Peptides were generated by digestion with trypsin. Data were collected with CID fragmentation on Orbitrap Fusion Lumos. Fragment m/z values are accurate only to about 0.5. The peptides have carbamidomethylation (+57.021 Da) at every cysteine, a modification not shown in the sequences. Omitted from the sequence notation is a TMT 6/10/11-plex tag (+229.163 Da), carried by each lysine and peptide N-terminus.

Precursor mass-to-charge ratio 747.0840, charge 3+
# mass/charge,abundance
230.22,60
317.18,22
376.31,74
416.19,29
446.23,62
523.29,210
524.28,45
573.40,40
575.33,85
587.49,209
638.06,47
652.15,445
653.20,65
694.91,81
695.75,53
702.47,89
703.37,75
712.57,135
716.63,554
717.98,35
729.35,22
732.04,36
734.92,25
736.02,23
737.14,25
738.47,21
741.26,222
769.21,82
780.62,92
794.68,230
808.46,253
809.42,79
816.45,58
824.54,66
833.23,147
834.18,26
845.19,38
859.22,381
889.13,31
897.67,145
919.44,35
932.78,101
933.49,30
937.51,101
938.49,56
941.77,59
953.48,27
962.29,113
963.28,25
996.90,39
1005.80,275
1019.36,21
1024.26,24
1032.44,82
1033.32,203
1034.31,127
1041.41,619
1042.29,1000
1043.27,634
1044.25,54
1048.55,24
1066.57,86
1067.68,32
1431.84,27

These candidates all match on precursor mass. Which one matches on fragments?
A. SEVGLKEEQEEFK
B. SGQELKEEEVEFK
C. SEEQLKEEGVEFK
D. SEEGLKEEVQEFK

The answer is C.

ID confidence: near certain, 99%
Annotated peaks:
317.18 → b1
376.31 → y1
446.23 → b2
523.29 → y2
524.28 → y2 M+1
575.33 → b3
587.49 → b6++
652.15 → b7++
712.57 → y8++
716.63 → b8++
741.26 → precursor-H2O+++
769.21 → y9++
794.68 → b10++
808.46 → y5
809.42 → y5 M+1
816.45 → b5
833.23 → y10++
859.22 → b11++
897.67 → y11++
932.78 → b12++
937.51 → y6
938.49 → y6 M+1
962.29 → y12++
1048.55 → y7-H2O
1066.57 → y7
1067.68 → y7 M+1
1431.84 → b8